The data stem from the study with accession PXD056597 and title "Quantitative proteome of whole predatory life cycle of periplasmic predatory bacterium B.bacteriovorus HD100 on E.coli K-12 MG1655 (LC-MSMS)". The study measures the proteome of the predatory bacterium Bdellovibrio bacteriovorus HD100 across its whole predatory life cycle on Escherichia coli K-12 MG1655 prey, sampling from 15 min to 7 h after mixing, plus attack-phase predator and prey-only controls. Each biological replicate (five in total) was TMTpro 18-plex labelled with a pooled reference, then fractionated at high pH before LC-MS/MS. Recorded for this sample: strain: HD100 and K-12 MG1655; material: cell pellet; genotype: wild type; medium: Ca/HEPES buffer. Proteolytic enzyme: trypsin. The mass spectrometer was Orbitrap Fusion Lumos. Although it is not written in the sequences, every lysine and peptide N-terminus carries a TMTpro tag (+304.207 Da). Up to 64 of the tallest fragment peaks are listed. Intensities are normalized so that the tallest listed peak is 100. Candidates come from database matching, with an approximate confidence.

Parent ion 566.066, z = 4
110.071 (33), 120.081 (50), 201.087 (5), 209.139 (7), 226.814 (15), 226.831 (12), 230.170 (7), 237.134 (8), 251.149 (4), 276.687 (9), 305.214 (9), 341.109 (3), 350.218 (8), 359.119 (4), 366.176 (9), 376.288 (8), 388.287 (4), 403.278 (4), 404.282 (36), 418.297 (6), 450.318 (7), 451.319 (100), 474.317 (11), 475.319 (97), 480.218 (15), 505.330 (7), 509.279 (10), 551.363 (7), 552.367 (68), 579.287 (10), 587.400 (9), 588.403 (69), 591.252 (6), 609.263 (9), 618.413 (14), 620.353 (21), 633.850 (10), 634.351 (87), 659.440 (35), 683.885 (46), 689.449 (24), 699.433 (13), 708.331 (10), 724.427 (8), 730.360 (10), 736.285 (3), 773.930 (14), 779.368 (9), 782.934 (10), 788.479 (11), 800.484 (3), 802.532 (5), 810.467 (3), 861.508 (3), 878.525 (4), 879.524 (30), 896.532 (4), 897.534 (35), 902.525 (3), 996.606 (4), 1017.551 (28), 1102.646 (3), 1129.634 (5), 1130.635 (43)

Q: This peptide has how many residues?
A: 15 residues long.

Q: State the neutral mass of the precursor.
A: 2260.235 Da, the result of (m/z minus 1.00728) times 4.

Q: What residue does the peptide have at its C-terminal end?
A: Lysine, written K.

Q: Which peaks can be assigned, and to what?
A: 451.319 is y1; 724.427 is y3; 730.360 is y10^2; 418.297 is b1; 505.330 is b2; 618.413 is b3; 689.449 is b4; 802.532 is b5; 110.071 is H immonium; 305.214 is whole tag

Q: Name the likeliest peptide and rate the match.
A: {"ISLALPGEAEDHSWK": "firm"}
Likely also present: VALAENDLHVPTFTK (4+, m/z 566.58): 475.319 is b2; 552.367 is y2; 588.403 is b3; 659.440 is b4; 699.433 is y3; 788.479 is b5; 800.484 is y4; 897.534 is y5; 902.525 is b6; 996.606 is y6; 1017.551 is b7; 1130.635 is b8